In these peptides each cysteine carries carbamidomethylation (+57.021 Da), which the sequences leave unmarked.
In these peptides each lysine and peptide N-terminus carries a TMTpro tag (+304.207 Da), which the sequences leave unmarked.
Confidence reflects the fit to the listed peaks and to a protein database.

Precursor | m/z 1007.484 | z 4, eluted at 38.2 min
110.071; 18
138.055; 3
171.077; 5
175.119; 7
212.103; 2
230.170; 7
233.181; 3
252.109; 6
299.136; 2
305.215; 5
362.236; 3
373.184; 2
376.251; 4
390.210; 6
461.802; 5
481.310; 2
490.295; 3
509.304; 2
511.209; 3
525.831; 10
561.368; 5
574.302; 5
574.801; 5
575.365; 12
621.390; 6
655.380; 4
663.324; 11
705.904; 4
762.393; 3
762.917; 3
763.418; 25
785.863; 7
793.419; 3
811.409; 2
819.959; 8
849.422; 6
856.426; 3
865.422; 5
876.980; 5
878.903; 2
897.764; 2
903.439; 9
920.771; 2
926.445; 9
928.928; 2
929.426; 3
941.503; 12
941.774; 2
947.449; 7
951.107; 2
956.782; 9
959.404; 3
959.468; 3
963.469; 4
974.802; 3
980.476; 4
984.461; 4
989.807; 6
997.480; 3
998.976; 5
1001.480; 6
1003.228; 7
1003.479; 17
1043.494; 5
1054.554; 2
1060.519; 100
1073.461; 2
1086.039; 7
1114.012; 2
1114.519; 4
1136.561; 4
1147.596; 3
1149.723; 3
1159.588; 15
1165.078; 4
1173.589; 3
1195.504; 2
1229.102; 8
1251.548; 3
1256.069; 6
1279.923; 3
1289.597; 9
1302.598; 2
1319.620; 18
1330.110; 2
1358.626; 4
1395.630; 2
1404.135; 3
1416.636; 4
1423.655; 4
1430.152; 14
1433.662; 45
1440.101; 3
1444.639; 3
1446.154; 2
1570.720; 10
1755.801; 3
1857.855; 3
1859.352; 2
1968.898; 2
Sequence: ANKQVCTDINECETGQHNCVPNSVCINTR (prob. 0.99)
Modifications: only the fixed ones; Calculated mass: 4025.9061 Da; Intensity explained: 72%; Cleavages seen: 25 of 28; Protein match: Cartilage oligomeric matrix protein (COMP, P49747); Precursor neutral mass: 4025.907 Da; Residues the ladder does not order: C12-E13, C25-I26, N27-T28
Interpreted peaks: 110.071 H immonium, 175.119 y1+, 212.103 PN internal, 252.109 HN internal, 299.136 PNS internal, 305.215 intact tag, 373.184 y3-NH3+, 376.251 b1+, 390.210 y3+, 461.802 b3++, 490.295 b2+, 511.209 HNCV internal, 525.831 b4++, 561.368 KQ internal, 575.365 b5++, 655.380 b6++, 663.324 y5+, 705.904 b7++, 762.393 y6+, 763.418 b8++, 785.863 y13++, 819.959 b9++, 849.422 y7+, 865.422 b17+++, 876.980 b10++, 903.439 b18+++, 928.928 y16++, 929.426 y16++ M+1, 941.503 b11++, 956.782 b19+++, 963.469 y8+, 989.807 b20+++, 1003.228 p-NH3++++, 1003.479 p-NH3++++ M+1, 1043.494 y9-NH3+, 1060.519 y9+, 1073.461 y18++, 1086.039 b13++, 1136.561 b14++, 1149.723 b5+, 1159.588 y10+, 1165.078 b15++, 1229.102 b16++, 1251.548 y21++, 1302.598 y11-NH3+, 1319.620 y11+, 1416.636 y12-NH3+, 1433.662 y12+, 1570.720 y13+, 1755.801 y15+

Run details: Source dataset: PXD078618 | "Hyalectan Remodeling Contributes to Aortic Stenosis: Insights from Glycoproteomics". Source organism: Homo sapiens. Conditions of this sample: material: aortic valve leaflet; extract: guanidine HCl extract, glycopeptide enriched (HILIC-Z); multiplexed groups: control valve, noncalcified and calcified regions of diseased valve, pooled reference. Proteolysis: trypsin. Mass spectrometer Orbitrap Ascend, fragmentation HCD.